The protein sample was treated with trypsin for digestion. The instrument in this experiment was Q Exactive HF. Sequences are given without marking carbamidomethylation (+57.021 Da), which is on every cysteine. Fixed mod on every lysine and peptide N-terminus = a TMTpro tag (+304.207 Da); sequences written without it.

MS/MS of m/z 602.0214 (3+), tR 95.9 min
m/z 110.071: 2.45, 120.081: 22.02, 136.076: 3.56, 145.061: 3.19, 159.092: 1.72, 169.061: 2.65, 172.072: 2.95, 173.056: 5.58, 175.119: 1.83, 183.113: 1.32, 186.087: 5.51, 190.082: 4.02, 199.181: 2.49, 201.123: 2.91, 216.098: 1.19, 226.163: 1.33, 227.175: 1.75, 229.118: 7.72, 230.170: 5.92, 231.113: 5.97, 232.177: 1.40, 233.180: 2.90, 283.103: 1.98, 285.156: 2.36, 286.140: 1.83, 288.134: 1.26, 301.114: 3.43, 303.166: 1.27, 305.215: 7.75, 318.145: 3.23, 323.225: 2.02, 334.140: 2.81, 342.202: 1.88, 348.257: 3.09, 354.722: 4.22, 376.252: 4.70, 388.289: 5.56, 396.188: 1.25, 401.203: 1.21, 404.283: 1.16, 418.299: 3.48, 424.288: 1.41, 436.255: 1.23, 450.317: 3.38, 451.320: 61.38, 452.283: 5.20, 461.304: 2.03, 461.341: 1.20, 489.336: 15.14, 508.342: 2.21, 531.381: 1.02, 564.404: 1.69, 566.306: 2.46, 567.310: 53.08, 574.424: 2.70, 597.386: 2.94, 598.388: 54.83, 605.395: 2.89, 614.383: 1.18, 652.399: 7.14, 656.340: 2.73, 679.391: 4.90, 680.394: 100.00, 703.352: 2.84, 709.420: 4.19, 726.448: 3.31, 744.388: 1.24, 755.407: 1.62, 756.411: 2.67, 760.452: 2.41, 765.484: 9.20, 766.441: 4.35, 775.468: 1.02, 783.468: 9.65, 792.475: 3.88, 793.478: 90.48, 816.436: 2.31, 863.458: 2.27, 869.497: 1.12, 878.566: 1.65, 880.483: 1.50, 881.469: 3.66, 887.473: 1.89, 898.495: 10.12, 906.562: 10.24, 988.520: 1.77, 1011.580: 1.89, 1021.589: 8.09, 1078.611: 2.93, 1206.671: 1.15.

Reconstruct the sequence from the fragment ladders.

Neutral precursor mass: 1803.042 Da, from m/z 602.0214 at charge 3+.

y ions, from the C-terminus, starting at water plus a proton (19.018):
y1 451.320: +432.302 = K(+304.21)
y2 598.388: +147.068 = F
y3 726.448: +128.060 = Q
y4 783.468: +57.020 = G
y5 898.495: +115.027 = D
y6 1011.580: +113.085 = L/I
What is left from the last y ion to MH+: 792.47 = an unassigned stretch

b ions: N-terminus first, starting mass one proton (1.007):
b1 452.283: +451.276 = F with the terminal +304.21
b2 567.310: +115.027 = D
b3 680.394: +113.084 = L/I
b4 793.478: +113.084 = L/I
b5 906.562: +113.084 = L/I
b6 1021.589: +115.027 = D
b7 1078.611: +57.022 = G
b8 1206.671: +128.060 = Q
What is left from the last b ion to MH+ less water: 579.37 = a gap that fits F + K(+304.21) (order open)

Answer: the peptide is FDLLLDGQFK, with calculated mass 1803.043 Da. Caveat: nothing in these steps tells L from I.

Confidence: 0.99
Peak identities: 451.320 -> y1, 226.163 -> y1²⁺, 598.388 -> y2, 726.448 -> y3, 783.468 -> y4, 898.495 -> y5, 1011.580 -> y6, 452.283 -> b1, 567.310 -> b2, 680.394 -> b3, 793.478 -> b4, 906.562 -> b5, 1021.589 -> b6, 1078.611 -> b7, 1206.671 -> b8, 709.420 -> y3-NH3, 766.441 -> y4-NH3, 880.483 -> y5-H2O, 881.469 -> y5-NH3, 775.468 -> b4-H2O, 424.288 -> a1, 652.399 -> a3, 765.484 -> a4, 878.566 -> a5, 145.061 -> int DG-CO, 173.056 -> int DG, 186.087 -> int GQ, 199.181 -> int LL-CO, 201.123 -> int DL-CO, 227.175 -> int LL, 229.118 -> int DL, 286.140 -> int LDG, 301.114 -> int DGQ, 342.202 -> int DLL, 120.081 -> imm F, 305.215 -> whole tag